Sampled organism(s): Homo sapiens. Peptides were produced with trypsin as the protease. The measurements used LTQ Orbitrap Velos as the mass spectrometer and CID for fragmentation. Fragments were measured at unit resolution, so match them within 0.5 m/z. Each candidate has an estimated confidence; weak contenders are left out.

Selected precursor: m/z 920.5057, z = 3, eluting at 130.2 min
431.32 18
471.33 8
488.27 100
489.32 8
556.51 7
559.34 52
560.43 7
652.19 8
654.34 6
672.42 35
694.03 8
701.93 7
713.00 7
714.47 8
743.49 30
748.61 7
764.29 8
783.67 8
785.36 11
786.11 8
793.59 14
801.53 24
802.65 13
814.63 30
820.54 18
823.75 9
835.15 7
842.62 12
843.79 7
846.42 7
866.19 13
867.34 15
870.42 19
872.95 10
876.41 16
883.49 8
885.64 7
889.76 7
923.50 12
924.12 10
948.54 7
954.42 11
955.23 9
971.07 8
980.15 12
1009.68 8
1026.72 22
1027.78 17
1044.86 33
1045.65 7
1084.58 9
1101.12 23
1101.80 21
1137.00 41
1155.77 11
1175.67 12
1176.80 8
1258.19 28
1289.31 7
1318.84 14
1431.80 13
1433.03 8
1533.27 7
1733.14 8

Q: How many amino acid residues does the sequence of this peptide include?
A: Residues: 27.

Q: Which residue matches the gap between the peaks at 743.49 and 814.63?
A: For a gap of 71.14, the match is alanine (A), with residue mass 71.04.

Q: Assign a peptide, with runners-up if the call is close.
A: AGAPVYLAAVLEYLTAEILELAGNAAR (0.99)

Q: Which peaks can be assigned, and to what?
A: {"y5": 488.27, "y6 or b6": 559.34, "b22^2+": 1137.00, "y7 or b7": 672.42, "y20^2+ or b20^2+": 1044.86, "b8": 743.49, "b9": 814.63, "y8": 801.53, "y21^2+ or b21^2+": 1101.12, "b11": 1026.72, "y4": 431.32, "b17^2+ or y16^2+": 867.34, "b16-H2O^2+": 793.59, "b13": 1318.84, "b14": 1431.80, "b19^2+": 980.15, "b18^2+": 923.50, "b12": 1155.77, "y5 M+1": 489.32, "y5-NH3": 471.33, "b19-H2O^2+": 971.07, "a10": 885.64}

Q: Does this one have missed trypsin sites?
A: Zero missed sites.

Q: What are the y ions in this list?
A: y4, y5 and y8.

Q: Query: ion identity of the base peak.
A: Identity of m/z 488.27: y5 - the last 5 residues (GNAAR), charge 1+.